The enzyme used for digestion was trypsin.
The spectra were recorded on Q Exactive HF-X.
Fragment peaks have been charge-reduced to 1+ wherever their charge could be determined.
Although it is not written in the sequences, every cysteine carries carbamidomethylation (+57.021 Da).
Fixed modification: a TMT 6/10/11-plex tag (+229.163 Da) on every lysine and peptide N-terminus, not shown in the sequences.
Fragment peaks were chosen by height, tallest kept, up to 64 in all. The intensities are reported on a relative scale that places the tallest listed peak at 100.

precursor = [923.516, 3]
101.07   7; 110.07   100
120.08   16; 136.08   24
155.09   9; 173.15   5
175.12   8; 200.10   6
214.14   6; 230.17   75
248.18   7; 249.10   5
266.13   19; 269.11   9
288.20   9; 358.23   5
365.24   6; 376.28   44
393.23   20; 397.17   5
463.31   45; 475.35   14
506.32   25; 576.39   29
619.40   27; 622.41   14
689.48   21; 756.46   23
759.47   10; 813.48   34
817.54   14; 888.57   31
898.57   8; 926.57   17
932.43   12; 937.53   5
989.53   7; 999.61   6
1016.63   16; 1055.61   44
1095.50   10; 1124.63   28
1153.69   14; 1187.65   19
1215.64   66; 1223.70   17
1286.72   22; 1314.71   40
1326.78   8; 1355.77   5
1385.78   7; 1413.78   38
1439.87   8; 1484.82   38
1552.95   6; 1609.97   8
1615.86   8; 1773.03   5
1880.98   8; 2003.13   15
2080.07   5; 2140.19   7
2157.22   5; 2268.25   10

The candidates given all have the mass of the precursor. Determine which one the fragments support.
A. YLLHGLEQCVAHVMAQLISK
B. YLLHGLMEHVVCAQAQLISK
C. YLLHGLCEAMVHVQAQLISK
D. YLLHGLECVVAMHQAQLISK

Candidate D: YLLHGLECVVAMHQAQLISK. Matched b and y fragment ions: 16 for A, 15 for B, 16 for C and 23 for D.

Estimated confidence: 99%
Annotation:
| m/z | ion |
|---|---|
| 101.07 | imm(Q) |
| 110.07 | imm(H) |
| 136.08 | imm(Y) |
| 200.10 | int QA |
| 230.17 | cleaved tag |
| 266.13 | int HQ |
| 269.11 | int MH |
| 365.24 | a1 |
| 376.28 | y1 |
| 393.23 | b1 |
| 397.17 | int MHQ |
| 463.31 | y2 |
| 506.32 | b2 |
| 576.39 | y3 |
| 619.40 | b3 |
| 689.48 | y4 |
| 756.46 | b4 |
| 813.48 | b5 |
| 817.54 | y5 |
| 888.57 | y6 |
| 898.57 | a6 |
| 926.57 | b6 |
| 999.61 | y7-NH3 |
| 1016.63 | y7 |
| 1055.61 | b7 |
| 1153.69 | y8 |
| 1187.65 | a8 |
| 1215.64 | b8 |
| 1286.72 | a9 |
| 1314.71 | b9 |
| 1355.77 | y10 |
| 1385.78 | a10 |
| 1413.78 | b10 |
| 1484.82 | b11 |
| 1615.86 | b12 |
| 1880.98 | b14 |
| 2080.07 | b16 |